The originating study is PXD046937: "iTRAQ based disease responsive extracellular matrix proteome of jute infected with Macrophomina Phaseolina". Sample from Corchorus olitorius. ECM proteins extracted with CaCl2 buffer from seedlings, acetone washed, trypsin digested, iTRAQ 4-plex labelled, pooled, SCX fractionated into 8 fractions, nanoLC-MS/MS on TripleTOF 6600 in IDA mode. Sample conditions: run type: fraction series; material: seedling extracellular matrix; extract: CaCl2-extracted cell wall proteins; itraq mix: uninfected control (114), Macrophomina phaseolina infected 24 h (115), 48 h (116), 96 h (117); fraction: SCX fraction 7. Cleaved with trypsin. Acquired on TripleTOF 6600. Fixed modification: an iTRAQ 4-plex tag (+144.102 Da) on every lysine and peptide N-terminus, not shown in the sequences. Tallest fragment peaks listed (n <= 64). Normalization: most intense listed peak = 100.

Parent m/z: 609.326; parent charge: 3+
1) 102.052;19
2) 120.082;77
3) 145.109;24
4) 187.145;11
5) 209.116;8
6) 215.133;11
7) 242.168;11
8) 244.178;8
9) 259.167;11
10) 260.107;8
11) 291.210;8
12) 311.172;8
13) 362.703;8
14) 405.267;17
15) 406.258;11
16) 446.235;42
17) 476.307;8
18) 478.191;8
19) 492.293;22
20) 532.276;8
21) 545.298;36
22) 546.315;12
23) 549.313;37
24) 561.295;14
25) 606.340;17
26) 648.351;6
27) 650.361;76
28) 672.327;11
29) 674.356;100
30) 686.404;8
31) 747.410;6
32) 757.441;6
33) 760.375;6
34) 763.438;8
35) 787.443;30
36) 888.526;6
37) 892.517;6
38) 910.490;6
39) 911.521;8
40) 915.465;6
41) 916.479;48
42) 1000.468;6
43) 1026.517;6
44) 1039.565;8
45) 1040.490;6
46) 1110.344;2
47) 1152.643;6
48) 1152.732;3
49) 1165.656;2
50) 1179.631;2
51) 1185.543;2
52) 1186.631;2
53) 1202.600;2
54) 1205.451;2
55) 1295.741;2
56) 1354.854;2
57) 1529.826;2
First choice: VSDVELEFLTGSNK
Probability: 0.99
Modified residues: only the fixed ones
Monoisotopic mass: 1824.9713 Da
Protein's organism: Corchorus olitorius
Precursor neutral mass: 1824.956 Da
Order not fixed by the main ion series: S2-D3
Assigned peaks: 291.210 y1, 405.267 y2, 492.293 y3, 549.313 y4, 650.361 y5, 763.438 y6, 910.490 y7, 1039.565 y8, 1152.643 y9, 244.178 b1, 446.235 b3, 545.298 b4, 674.356 b5, 787.443 b6, 916.479 b7, 532.276 y4-NH3, 892.517 y7-H2O, 120.082 immonium F, 145.109 tag ion